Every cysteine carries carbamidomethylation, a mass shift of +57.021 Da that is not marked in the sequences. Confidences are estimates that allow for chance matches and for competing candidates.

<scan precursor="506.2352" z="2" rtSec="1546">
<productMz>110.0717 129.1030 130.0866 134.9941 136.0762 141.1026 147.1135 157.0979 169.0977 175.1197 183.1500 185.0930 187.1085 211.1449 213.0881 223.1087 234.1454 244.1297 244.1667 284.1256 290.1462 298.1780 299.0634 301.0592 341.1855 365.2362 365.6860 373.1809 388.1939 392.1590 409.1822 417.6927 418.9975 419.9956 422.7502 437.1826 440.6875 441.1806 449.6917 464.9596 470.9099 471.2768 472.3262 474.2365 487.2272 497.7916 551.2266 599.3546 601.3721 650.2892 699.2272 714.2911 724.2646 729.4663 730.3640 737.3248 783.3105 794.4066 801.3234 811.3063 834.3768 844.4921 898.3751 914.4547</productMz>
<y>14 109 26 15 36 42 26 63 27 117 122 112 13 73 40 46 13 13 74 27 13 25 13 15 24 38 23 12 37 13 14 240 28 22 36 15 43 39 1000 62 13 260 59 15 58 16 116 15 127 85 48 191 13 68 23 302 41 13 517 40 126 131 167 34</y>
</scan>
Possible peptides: {"LPSYNM(ox)DR": "99%"}
Modifications: oxidation on M6
Molecular formula: C42H66N12O15S
Monoisotopic mass: 1010.4491 Da
Mass error: +6.6 ppm
Protein: Ubiquitin-associated domain-containing protein 1 (UBAC1, Q9BSL1)
Location: 131-138
Protein's organism: Homo sapiens
Assigned peaks:
136.0762,imm. Y
157.0979,internal PS-CO
175.1197,y1
183.1500,a2
185.0930,internal PS
211.1449,b2
290.1462,y2
298.1780,b3
392.1590,y6-H2O^2
417.6927,y7-CH4SO^2
437.1826,y3
440.6875,y7-H2O^2
441.1806,y7-NH3^2
449.6917,y7^2
474.2365,precursor-CH4SO^2
487.2272,y4-CH4SO
551.2266,y4
650.2892,y5-CH4SO
714.2911,y5
724.2646,internal PSYNM(ox)D
737.3248,y6-CH4SO
783.3105,y6-H2O
801.3234,y6
834.3768,y7-CH4SO
898.3751,y7
Likely co-fragmented peptide: APDKEAILR [z=2] - b2 169.0977, b3 284.1256, y4 472.3262, y5 601.3721, y6 729.4663, y7 844.4921

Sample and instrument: This one is from Homo sapiens. Fragmentation was carried out by HCD.